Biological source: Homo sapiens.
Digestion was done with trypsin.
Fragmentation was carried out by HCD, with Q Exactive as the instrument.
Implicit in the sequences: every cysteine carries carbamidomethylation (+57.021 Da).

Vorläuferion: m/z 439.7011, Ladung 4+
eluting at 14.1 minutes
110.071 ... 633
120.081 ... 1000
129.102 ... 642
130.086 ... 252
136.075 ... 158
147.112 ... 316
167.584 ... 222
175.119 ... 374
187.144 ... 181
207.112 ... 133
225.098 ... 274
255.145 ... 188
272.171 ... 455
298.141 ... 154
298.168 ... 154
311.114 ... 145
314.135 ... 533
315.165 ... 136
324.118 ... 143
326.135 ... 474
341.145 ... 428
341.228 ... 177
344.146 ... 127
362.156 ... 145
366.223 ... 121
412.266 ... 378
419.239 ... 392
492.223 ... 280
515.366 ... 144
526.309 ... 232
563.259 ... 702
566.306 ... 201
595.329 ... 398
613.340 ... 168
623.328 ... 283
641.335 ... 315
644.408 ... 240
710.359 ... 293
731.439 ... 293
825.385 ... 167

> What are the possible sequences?
HSHPNDDKDSGFFPR
Confidence in the match: 99%

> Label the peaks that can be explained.
110.071 (imm. H), 120.081 (imm. F), 175.119 (y1), 225.098 (b2), 255.145 (y2-NH3), 272.171 (y2), 344.146 (b3-H2O), 362.156 (b3), 419.239 (y3), 566.306 (y4), 623.328 (y5), 710.359 (y6), 825.385 (y7)